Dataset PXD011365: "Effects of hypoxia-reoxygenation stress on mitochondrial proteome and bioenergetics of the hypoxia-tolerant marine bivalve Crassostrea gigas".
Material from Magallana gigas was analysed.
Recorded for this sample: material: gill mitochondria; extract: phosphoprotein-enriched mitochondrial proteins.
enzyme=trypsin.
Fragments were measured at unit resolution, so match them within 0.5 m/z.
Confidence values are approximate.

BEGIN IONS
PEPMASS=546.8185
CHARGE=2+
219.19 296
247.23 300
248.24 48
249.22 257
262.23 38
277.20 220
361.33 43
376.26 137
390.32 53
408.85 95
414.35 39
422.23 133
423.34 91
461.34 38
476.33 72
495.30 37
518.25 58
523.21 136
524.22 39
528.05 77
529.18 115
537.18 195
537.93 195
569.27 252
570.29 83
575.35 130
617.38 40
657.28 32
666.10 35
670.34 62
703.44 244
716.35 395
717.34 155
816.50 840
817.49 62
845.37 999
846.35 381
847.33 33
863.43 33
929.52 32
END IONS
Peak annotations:
361.33: y3
476.33: y4
575.35: y5
703.44: y6
816.50: y7
408.85: y7^2
277.20: b2
390.32: b3
518.25: b4
617.38: b5
845.37: b7
249.22: a2
537.93: prec-18^2
846.35: b7 isotope
Putative peptide: YLLQVDLTK (confidence 0.99)
Monoisotopic mass: 1091.6227 Da; Precursor error: -0.2 ppm; Matched intensity: 56%; Measured neutral mass: 1091.622 Da